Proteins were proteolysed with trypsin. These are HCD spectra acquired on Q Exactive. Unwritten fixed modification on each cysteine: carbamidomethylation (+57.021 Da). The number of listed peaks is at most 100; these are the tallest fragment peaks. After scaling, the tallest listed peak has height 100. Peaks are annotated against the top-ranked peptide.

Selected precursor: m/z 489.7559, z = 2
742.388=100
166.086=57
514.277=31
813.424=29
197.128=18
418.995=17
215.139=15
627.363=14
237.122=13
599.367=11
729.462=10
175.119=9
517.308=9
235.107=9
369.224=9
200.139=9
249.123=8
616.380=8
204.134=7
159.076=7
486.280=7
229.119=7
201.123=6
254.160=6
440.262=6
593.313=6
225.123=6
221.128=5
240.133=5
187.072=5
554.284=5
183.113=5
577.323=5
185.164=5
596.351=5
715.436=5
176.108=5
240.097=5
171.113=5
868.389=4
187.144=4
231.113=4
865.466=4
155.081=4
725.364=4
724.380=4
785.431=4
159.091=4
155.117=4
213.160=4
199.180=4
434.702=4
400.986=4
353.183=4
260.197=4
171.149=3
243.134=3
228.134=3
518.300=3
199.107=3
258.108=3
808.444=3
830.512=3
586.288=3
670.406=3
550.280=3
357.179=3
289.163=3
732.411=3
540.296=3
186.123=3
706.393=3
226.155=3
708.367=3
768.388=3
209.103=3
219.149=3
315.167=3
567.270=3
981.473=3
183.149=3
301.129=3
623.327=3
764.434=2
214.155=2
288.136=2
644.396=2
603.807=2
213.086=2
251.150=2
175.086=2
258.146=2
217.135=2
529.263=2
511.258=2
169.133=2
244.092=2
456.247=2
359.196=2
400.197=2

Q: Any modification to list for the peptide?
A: No reportable modification.

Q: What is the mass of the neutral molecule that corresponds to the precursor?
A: The expression (m/z − 1.00728) × 2 evaluates to 977.497 Da.

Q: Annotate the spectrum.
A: {"166.086": "y1+ +F", "237.122": "y2+ +A", "254.160": "b2+ +RP", "514.277": "b4+ +PY", "627.363": "b5+ +I", "742.388": "b6+ +D", "813.424": "b7+ +A", "724.380": "b6-H2O+", "486.280": "a4+", "599.367": "a5+", "785.431": "a7+", "586.288": "int(PPYID)"}

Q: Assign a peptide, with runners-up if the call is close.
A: RPPYIDAF 0.95

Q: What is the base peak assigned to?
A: m/z 742.388 is identified as b6+, representing the first 6 residues (RPPYID), charge 1+.

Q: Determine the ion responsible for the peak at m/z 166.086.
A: m/z 166.086, ion y1+, the last residue (F), charge 1+.

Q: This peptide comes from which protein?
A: Superoxide dismutase [Fe] (sodB, O67470), residues 178 to 185.

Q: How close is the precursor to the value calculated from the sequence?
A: Theoretical m/z 489.7558; mass error +0.2 ppm.